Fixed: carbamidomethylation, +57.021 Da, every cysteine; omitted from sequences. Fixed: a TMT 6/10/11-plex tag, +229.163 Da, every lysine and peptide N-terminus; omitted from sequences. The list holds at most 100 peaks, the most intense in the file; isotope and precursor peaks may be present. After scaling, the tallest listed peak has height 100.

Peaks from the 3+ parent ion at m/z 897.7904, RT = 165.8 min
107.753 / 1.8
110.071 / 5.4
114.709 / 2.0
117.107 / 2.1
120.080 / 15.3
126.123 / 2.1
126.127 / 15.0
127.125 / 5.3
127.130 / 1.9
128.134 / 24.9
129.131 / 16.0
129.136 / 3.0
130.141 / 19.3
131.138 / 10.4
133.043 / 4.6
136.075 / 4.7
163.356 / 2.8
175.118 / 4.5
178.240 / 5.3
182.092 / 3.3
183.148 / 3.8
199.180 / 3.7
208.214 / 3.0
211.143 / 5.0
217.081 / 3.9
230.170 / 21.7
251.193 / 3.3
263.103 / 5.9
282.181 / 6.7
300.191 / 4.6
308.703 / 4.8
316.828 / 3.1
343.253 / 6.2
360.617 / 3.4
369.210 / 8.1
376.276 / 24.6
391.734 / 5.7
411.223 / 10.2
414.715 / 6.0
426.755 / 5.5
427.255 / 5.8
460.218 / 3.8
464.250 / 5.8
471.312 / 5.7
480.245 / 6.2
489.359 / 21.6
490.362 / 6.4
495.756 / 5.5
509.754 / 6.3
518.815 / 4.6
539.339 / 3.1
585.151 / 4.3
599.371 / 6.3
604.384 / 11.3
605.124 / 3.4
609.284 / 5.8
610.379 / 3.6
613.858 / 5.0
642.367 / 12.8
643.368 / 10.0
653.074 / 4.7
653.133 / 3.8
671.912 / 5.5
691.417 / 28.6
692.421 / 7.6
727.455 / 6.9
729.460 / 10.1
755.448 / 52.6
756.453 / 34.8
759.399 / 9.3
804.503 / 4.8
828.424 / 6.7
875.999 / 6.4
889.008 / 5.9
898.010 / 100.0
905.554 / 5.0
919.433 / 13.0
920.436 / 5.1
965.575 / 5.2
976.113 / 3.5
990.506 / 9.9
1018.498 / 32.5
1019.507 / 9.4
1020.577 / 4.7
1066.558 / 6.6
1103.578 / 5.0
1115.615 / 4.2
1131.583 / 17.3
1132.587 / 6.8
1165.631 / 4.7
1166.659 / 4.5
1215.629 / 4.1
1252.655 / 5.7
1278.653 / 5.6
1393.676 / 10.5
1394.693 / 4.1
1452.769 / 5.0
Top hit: LQQCCVIFDFMDTLSDLK
Confidence: 0.99
Modifications: only the fixed ones
Chemical formula: C113[13C]8H193N25[15N]2O35S3
Calculated mass: 2690.3524 Da
Mass error: -1.1 ppm
Matched intensity: 45%
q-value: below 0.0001
Order not shown by the fragments: F10-M11
Ions assigned:
ion	m/z
imm. F	120.08
reporter ion	126.12
reporter ion	126.13
reporter ion	127.13
reporter ion	127.13
reporter ion	128.13
reporter ion	129.13
reporter ion	129.14
reporter ion	130.14
reporter ion	131.14
imm. C(cam)	133.04
whole tag	230.17
b1+	343.25
y1+	376.28
b2+	471.31
y2+	489.36
y2+ iso1	490.36
b3+	599.37
y3+	604.38
y4+	691.42
y4+ iso1	692.42
b4+	759.40
y5+	804.50
y12-H2O++	828.42
y6+	905.55
b5+	919.43
b5+ iso1	920.44
a6+	990.51
b6+	1018.50
b6+ iso1	1019.51
y7+	1020.58
b7+	1131.58
b7+ iso1	1132.59
b8+	1278.65
b9+	1393.68

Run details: This one is from Felis catus. Sample details: material: kidney medulla. Digestion was done with trypsin. Spectrometer: Orbitrap Fusion Lumos.